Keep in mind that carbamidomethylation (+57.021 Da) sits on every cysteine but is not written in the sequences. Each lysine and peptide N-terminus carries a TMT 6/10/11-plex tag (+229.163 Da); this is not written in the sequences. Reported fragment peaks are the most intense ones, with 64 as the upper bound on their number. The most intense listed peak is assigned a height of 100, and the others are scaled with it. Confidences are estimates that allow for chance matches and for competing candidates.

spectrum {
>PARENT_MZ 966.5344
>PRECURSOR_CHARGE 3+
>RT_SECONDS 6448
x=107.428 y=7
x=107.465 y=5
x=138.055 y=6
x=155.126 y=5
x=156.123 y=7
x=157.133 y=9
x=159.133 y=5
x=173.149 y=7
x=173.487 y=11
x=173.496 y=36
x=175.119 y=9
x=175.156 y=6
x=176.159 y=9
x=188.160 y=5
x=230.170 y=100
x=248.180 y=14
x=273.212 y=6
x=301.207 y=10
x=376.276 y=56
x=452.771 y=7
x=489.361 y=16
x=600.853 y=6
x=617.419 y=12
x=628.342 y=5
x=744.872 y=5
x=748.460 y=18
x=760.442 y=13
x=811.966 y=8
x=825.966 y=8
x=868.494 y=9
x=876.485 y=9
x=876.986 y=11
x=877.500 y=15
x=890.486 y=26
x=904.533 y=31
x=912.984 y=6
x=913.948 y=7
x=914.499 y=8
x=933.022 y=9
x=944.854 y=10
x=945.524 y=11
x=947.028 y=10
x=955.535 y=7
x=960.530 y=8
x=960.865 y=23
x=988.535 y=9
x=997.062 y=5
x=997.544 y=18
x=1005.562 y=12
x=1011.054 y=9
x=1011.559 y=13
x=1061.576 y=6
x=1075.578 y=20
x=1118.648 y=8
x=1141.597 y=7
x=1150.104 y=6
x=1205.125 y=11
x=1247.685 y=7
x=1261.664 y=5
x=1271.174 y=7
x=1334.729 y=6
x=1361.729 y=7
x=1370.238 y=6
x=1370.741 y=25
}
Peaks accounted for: 376.276 (y1 +K), 489.361 (y2 +L), 617.419 (y3 +Q), 748.460 (y4 +M), 877.500 (y5 +E), 1005.562 (y6 +Q), 1118.648 (y7 +I), 1247.685 (y8 +E), 868.494 (y10²⁺ +KM), 933.022 (y11²⁺ +E), 997.544 (y12²⁺ +E), 301.207 (b1 +A), 904.533 (b4 +MKD), 452.771 (b4²⁺), 760.442 (b7²⁺ +EEK), 825.966 (b8²⁺ +M), 890.486 (b9²⁺ +E), 947.028 (b10²⁺ +I), 1011.054 (b11²⁺ +Q), 1075.578 (b12²⁺ +E), 1205.125 (b14²⁺ +MQ), 1261.664 (b15²⁺ +L), 988.535 (y6-NH3), 273.212 (a1), 960.530 (p-H2O³⁺), 960.865 (p-NH3³⁺), 230.170 (whole tag), 1011.559 (b11²⁺ iso1)
Suggested sequence: AMKDEEKMEIQEMQLK
Assignment confidence: tentative
Alternative assignments: AMKDEEKMELQEMQLK (tentative)
Measured neutral mass: 2896.581 Da

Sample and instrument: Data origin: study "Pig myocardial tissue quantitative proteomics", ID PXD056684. Sampled organism(s): Sus scrofa domesticus. Sample details: strain: Large White; material: myocardial tissue. Digestion of the proteins employed trypsin. Acquired on Orbitrap Fusion with HCD.